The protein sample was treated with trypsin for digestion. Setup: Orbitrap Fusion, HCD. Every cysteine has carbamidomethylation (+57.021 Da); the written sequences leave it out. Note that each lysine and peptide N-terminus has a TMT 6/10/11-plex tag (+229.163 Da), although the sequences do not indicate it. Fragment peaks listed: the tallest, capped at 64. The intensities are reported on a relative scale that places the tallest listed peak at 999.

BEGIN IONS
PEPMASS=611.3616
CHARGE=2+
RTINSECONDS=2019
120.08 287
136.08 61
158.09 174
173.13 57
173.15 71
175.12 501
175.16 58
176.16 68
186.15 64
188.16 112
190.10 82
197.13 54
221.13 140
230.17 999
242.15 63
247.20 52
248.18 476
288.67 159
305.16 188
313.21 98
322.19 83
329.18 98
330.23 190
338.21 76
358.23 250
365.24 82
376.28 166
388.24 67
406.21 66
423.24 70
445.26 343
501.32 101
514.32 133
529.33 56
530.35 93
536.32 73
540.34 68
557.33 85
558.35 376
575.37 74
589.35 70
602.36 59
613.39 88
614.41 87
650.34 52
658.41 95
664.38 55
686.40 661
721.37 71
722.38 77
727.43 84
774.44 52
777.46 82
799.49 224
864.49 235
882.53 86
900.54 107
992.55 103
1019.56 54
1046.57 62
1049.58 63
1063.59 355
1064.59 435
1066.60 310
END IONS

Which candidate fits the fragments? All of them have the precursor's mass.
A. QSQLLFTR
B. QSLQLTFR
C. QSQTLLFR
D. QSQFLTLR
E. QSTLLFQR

B, i.e. QSLQLTFR.

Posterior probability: 0.99
Fragment ions: Imm-F 120.08 | y1-NH3+ 158.09 | y1+ 175.12 | cleaved tag 230.17 | int(LQ) 242.15 | y2-NH3+ 305.16 | y2+ 322.19 | int(SLQ) 329.18 | a1+ 330.23 | b1+ 358.23 | y3-NH3+ 406.21 | y3+ 423.24 | b2+ 445.26 | a3+ 530.35 | y4+ 536.32 | b3-H2O+ 540.34 | b3+ 558.35 | precursor-H2O++ 602.36 | a4+ 658.41 | y5+ 664.38 | b4+ 686.40 | y6+ 777.46 | b5+ 799.49 | y7+ 864.49 | b6-H2O+ 882.53 | b6+ 900.54